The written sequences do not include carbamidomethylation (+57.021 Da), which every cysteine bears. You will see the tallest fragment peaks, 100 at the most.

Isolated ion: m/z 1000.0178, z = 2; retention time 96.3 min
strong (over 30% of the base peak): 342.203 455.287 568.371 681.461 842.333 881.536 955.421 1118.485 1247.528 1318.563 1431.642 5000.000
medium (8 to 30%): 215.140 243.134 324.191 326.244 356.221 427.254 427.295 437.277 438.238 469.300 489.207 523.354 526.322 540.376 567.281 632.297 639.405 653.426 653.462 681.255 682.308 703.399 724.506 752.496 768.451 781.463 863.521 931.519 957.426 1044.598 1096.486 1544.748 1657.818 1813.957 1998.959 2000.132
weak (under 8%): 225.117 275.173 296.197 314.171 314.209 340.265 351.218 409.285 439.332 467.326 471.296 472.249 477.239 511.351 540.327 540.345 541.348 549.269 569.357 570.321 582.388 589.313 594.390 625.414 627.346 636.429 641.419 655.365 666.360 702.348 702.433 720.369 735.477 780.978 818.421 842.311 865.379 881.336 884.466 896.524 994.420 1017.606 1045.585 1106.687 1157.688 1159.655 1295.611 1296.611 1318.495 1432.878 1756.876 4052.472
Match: ELLLVLAEYLCDEYQK - 65%; LELLVLAEYLCDEYQK - 35%
Two adjacent residues could be the other way round.
Peak annotations, taking the likeliest candidate:
* 215.140 = a2
* 243.134 = b2
* 275.173 = y2
* 314.171 = int. LAE
* 326.244 = int. LLV
* 356.221 = b3
* 438.238 = y3
* 439.332 = int. LLLV
* 469.300 = b4
* 477.239 = int. LAEY
* 540.376 = a5
* 549.269 = y4-H2O
* 567.281 = y4
* 568.371 = b5
* 653.462 = a6
* 681.461 = b6
* 682.308 = y5
* 752.496 = b7
* 842.333 = y6
* 863.521 = b8-H2O
* 881.536 = b8
* 955.421 = y7
* 1044.598 = b9
* 1118.485 = y8
* 1157.688 = b10
* 1247.528 = y9
* 1318.563 = y10
* 1431.642 = y11
* 1756.876 = y14

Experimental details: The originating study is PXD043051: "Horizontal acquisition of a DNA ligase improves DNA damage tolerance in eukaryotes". Sampled organism(s): Adineta vaga. The sample: material: whole animal soluble protein extract. Cleavage enzyme: trypsin. Mass spectrometer: timsTOF Pro.